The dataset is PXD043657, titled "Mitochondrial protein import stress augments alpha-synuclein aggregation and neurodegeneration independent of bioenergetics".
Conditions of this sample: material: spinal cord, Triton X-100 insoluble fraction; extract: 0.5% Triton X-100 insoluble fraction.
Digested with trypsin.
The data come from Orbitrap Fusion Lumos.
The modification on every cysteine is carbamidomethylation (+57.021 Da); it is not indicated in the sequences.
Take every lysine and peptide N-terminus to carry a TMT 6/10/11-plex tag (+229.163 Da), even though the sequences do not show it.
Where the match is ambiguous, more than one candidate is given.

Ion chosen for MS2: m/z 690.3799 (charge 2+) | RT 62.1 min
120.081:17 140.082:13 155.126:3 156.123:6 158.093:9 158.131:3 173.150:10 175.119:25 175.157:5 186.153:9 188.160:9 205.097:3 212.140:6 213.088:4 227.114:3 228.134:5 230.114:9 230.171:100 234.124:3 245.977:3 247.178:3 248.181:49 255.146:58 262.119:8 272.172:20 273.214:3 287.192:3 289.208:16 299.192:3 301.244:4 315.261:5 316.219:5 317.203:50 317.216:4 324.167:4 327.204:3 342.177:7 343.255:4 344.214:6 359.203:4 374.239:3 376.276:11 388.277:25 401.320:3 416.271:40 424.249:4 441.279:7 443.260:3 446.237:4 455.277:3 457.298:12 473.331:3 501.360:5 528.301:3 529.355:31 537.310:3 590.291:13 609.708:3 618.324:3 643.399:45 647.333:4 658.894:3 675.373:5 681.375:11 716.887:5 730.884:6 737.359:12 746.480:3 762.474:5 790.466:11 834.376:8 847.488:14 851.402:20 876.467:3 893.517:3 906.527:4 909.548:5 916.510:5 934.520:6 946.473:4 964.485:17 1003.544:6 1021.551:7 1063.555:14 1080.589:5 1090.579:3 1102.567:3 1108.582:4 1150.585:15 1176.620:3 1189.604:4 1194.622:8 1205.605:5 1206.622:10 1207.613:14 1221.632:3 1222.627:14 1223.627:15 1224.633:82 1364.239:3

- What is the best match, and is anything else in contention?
  - SVINFGSSSPR	0.99

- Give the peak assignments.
  230.171 = cleaved tag | 255.146 = y2-NH3 | 317.203 = b1 | 643.399 = b4 | 416.271 = b2 | 529.355 = b3 | 388.277 = a2 | 175.119 = y1 | 851.402 = y8 | 272.172 = y2 | 120.081 = imm F | 964.485 = y9 | 289.208 = a1 | 847.488 = b6 | 1063.555 = y10 | 590.291 = y6 | 737.359 = y7 | 790.466 = b5 | 681.375 = p-H2O²⁺ | 158.093 = y1-NH3 | 834.376 = y8-NH3 | 262.119 = int. NF | 1021.551 = b8 | 342.177 = y3-NH3 | 1003.544 = b8-H2O | 934.520 = b7 | 762.474 = a5 | 1080.589 = a9 | 501.360 = a3 | 916.510 = b7-H2O | 228.134 = int. IN | 359.203 = y3 | 446.237 = y4 | 946.473 = y9-H2O | 906.527 = a7 | 1108.582 = b9 | 1090.579 = b9-H2O | 234.124 = int. NF-CO | 205.097 = int. FG | 327.204 = int. VIN

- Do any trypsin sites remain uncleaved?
  No missed sites.

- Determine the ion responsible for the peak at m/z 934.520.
  Assignment for m/z 934.520: b7, i.e. the first 7 residues (SVINFGS), charge 1+.